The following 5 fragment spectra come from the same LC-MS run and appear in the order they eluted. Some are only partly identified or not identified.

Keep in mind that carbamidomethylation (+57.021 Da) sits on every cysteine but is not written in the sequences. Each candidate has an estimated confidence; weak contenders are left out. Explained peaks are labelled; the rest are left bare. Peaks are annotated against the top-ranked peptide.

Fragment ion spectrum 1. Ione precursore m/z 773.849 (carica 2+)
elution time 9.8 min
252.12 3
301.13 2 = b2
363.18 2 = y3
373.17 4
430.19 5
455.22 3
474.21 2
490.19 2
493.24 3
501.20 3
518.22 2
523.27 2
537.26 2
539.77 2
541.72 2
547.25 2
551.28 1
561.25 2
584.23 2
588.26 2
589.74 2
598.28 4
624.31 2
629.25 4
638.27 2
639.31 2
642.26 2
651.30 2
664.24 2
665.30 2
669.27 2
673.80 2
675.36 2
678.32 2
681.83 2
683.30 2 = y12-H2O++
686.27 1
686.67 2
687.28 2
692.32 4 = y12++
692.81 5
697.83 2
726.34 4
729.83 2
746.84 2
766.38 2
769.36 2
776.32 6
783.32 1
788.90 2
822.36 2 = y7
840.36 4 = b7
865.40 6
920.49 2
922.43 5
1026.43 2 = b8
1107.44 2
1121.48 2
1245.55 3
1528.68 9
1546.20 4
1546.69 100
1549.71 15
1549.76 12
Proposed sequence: YHSSHLDWSASEK
Reliability: highly likely
Mods: none | Cleavages seen: 6 of 12 | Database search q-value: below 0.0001

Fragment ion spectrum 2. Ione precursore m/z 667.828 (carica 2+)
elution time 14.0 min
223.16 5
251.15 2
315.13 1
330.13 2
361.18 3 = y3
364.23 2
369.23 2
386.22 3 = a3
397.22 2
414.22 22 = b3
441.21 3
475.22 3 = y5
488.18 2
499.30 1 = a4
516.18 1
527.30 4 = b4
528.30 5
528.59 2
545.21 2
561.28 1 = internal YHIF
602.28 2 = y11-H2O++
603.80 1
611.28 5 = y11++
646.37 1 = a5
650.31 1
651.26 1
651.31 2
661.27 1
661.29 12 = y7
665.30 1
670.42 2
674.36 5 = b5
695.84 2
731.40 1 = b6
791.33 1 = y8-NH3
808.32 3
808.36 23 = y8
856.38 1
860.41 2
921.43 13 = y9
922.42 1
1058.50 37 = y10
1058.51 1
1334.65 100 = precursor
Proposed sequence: IYHIFGEGGGER
Reliability: almost certain
Mods: none | Cleavages seen: 8 of 11 | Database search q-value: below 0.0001

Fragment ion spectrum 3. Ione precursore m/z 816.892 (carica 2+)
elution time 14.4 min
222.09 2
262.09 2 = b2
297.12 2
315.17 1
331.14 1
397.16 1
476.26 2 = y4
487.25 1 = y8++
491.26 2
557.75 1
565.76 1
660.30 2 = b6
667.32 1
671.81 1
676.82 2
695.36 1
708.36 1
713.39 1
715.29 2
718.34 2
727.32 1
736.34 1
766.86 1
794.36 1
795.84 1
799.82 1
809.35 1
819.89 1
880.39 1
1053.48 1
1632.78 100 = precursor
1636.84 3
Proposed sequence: TCIGLDERPDAMVR
Reliability: about even

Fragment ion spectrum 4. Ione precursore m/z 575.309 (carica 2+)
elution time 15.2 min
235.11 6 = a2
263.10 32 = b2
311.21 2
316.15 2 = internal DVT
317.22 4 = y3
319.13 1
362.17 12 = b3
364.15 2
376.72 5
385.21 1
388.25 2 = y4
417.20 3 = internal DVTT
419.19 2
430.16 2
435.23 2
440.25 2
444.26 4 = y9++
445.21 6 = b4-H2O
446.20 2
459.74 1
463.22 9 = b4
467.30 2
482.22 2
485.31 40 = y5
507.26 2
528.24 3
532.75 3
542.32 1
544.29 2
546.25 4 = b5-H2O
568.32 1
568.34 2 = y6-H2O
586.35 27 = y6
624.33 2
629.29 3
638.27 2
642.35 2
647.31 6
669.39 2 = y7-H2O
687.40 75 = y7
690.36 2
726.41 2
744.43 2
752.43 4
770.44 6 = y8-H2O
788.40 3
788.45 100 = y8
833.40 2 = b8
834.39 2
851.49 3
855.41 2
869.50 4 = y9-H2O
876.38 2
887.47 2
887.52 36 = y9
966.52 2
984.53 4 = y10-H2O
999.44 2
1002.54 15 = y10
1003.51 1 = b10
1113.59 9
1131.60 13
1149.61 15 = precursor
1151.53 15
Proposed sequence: FDVTTTPAGLK
Reliability: almost certain
Mods: none | Cleavages seen: 9 of 10 | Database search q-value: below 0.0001

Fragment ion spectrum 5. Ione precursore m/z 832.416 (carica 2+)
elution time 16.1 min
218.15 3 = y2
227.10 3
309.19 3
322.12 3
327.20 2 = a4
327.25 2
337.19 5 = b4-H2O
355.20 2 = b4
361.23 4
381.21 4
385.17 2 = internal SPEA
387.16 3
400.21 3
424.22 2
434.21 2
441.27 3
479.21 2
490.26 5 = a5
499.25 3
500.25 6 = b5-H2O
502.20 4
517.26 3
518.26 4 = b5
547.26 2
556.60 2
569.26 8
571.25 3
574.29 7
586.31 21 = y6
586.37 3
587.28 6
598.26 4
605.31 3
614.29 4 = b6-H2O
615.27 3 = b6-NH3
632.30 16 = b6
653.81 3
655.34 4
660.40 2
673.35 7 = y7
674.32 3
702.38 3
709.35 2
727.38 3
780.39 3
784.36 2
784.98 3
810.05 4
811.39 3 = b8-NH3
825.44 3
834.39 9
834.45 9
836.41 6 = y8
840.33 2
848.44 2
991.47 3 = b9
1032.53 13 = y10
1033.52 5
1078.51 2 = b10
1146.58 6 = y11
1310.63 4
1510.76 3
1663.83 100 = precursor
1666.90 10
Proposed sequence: GPSIYNPVYSPEAAAK
Reliability: highly likely
Mods: none | Cleavages seen: 7 of 15 | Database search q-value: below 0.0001

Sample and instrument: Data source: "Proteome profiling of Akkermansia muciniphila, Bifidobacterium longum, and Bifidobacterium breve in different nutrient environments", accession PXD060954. The sample comes from Akkermansia muciniphila ATCC BAA-835. Sample details: strain: ATCC BAA-835; treatment: monoculture; medium: BHI base medium; material: cell pellet; time: 24 h. Enzymatic digestion was performed using trypsin. Run on timsTOF Pro.